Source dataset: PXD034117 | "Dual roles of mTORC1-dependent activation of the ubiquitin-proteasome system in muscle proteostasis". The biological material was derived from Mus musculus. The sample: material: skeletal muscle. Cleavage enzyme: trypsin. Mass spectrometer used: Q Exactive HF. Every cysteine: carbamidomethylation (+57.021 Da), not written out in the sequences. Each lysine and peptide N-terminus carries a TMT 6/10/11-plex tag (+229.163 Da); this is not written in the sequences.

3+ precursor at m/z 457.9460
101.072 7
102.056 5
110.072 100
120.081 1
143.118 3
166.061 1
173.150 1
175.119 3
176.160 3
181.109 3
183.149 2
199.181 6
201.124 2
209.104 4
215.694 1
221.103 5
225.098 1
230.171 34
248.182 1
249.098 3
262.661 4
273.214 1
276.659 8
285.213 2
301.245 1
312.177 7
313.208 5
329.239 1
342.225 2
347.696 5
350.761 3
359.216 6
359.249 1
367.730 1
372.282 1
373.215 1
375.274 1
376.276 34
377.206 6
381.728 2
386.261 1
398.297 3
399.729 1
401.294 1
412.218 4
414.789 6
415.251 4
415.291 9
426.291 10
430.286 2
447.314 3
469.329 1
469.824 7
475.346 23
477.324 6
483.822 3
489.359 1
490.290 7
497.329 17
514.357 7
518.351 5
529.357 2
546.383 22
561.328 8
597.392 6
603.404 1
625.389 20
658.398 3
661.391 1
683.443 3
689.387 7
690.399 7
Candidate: M[+15.9949]LAQHAVK (confidence 99%)
Mass error: +3.8 ppm | Protein: Dolichyl-diphosphooligosaccharide--protein glycosyltransferase subunit 2 (Rpn2, Q9DBG6) | Position in protein: 620-627 | Taxon: Mus musculus
Assigned peaks: 376.276 -> y1, 475.346 -> y2, 546.383 -> y3, 683.443 -> y4, 342.225 -> y4^2+, 377.206 -> b1, 490.290 -> b2, 561.328 -> b3, 689.387 -> b4, 359.249 -> y1-NH3, 529.357 -> y3-NH3, 426.291 -> b2-CH4SO, 497.329 -> b3-CH4SO, 625.389 -> b4-CH4SO, 661.391 -> a4, 181.109 -> int(HA-CO), 209.104 -> int(HA), 101.072 -> immonium Q, 110.072 -> immonium H, 230.171 -> intact tag